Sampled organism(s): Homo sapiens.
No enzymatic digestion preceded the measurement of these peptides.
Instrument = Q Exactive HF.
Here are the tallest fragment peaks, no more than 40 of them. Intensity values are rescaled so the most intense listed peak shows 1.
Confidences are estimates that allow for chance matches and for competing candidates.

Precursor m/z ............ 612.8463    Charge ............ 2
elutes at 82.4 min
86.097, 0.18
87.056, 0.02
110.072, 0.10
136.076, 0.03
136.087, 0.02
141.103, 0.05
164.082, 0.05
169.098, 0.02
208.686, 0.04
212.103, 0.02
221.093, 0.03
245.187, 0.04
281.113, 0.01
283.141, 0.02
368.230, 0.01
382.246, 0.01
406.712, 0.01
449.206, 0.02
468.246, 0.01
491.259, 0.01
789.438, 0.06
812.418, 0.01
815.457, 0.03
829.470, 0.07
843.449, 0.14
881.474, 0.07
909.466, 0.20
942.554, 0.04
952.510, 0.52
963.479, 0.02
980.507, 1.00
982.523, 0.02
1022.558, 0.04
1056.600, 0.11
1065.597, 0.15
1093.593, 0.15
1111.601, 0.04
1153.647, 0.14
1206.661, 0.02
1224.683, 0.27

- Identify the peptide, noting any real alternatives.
  APNLGRSFHIL
Confidence in the match: near certain, 99%

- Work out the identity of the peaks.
  immonium L/I 86.097
immonium N 87.056
immonium H 110.072
a2 141.103
b2 169.098
int. PN 212.103
y2 245.187
b3 283.141
y3 382.246
a8 815.457
y7 829.470
b8 843.449
y8 942.554
a9 952.510
b9-NH3 963.479
b9 980.507
y9 1056.600
a10 1065.597
b10 1093.593
y10 1153.647
prec 1224.683

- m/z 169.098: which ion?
  The peak at m/z 169.098 belongs to b2, i.e. the first 2 residues (AP), charge 1+.

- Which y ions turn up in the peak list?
  y2, y3, y7, y8, y9 and y10.

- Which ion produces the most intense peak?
  m/z 980.507, ion b9, the first 9 residues (APNLGRSFH), charge 1+.